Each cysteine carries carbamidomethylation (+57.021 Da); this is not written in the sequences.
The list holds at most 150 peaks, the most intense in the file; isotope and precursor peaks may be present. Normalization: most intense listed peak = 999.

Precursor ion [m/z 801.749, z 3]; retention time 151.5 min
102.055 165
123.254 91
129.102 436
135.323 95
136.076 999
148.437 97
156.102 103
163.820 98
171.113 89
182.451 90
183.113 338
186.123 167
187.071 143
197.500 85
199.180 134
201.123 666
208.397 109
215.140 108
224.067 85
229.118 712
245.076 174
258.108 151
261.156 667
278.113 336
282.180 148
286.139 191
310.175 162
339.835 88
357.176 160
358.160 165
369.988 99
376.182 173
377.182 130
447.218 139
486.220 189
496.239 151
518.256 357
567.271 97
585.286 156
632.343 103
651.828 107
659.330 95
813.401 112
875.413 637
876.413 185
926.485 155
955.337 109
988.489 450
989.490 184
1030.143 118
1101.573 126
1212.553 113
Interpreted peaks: 261.156 -> y3; 376.182 -> y4; 447.218 -> y5; 518.256 -> y6; 875.413 -> y9; 988.489 -> y10; 1101.573 -> y11; 229.118 -> b2; 585.286 -> b6; 813.401 -> b8; 926.485 -> b9; 129.102 -> y1-H2O; 186.123 -> y2-H2O; 310.175 -> b3-H2O; 496.239 -> b5-H2O; 567.271 -> b6-H2O; 102.055 -> a1; 201.123 -> a2; 171.113 -> VA internal; 187.071 -> AD internal; 245.076 -> DE internal; 258.108 -> ADA internal; 278.113 -> YN internal; 286.139 -> VAD internal; 357.176 -> VADA internal; 358.160 -> LDE internal; 377.182 -> YNV internal; 136.076 -> imm Y; 876.413 -> y9 M+1; 989.490 -> y10 M+1
Peptide call: EVVADAVEIYNVLLDELAADGGK, probability 99%
Modified residues: none | Molecular formula: C106H171N25O38 | Calculated mass: 2402.2217 Da | Share of listed intensity explained: 76% | Bond coverage: 11 of 22 | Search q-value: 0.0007 | From protein: alpha-mannosidase (Bm9778, A0A0H5S7L5) | Protein positions: 589-611 | Order not fixed by the main ion series: E1-V2, V3-A6, V7-E8, Y10-V12, D15-L17, G21-K23

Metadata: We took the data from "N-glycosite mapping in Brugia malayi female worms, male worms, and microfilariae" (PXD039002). The biological material was derived from Brugia malayi. Conditions of this sample: material: whole worms; time: adult female; treatment: PNGase F deglycosylation in 18O water; extract: total tryptic peptides (no enrichment). Protein cleavage by trypsin. Recorded with HCD fragmentation (instrument: Q Exactive).